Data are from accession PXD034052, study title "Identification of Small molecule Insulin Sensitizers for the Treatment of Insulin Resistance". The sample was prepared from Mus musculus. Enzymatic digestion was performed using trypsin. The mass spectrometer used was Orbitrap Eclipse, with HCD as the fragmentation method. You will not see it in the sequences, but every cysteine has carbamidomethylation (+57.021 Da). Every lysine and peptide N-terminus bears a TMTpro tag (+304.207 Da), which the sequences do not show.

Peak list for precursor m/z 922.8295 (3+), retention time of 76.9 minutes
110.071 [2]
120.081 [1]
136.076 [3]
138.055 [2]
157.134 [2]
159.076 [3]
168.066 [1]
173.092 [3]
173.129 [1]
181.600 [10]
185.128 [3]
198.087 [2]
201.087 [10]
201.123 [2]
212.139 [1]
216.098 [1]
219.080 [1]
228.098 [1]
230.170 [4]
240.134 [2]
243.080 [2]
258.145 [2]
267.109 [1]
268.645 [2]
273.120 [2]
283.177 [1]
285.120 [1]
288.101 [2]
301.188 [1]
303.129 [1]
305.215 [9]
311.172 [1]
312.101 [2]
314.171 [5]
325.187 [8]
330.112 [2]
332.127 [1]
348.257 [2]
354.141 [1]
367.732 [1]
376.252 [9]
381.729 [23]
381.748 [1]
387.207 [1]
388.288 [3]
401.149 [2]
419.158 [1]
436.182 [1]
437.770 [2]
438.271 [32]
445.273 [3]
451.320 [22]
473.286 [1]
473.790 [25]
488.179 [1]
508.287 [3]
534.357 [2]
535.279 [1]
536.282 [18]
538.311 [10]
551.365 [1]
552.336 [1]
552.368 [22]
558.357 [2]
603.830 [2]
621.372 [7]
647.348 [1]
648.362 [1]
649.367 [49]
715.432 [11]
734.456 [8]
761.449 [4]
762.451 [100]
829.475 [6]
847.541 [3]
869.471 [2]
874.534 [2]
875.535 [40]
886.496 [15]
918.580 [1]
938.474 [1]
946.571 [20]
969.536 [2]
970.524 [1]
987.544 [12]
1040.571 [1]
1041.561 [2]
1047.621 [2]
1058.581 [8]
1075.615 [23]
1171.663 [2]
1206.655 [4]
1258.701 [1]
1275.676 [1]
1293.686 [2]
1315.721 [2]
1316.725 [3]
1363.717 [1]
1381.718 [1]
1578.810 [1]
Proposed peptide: ACLLIAEMSSAGSLATGNYTK (0.99)
Calculated monoisotopic mass: 2765.4589 Da; Explained intensity: 73%; Measured neutral mass: 2765.467 Da
What each peak is: 136.076 = imm Y, 157.134 = internal IA-CO, 159.076 = internal SA, 173.092 = internal AT, 173.129 = internal SL-CO, 185.128 = internal IA, 198.087 = internal SAG-H2O, 201.087 = internal AE, 201.123 = internal SL, 216.098 = internal SAG, 219.080 = internal MS, 240.134 = internal GSL-H2O, 258.145 = internal GSL, 273.120 = internal TGN, 303.129 = internal SSAG, 305.215 = whole tag, 314.171 = internal IAE, 332.127 = internal AEM, 348.257 = a1, 376.252 = b1, 387.207 = internal CLL, 419.158 = internal AEMS, 436.182 = internal TGNY, 451.320 = y1, 508.287 = a2, 534.357 = y2-H2O, 536.282 = b2, 552.368 = y2, 621.372 = a3, 649.367 = b3, 715.432 = y3, 734.456 = a4, 762.451 = b4, 829.475 = y4, 847.541 = a5, 869.471 = y5-NH3, 875.535 = b5, 886.496 = y5, 918.580 = a6, 946.571 = b6, 969.536 = y6-H2O, 970.524 = y6-NH3, 987.544 = y6, 1040.571 = y7-H2O, 1041.561 = y7-NH3, 1047.621 = a7, 1058.581 = y7, 1075.615 = b7, 1171.663 = y8, 1206.655 = b8, 1258.701 = y9, 1275.676 = b9-H2O, 1293.686 = b9, 1315.721 = y10, 1316.725 = y10 isotope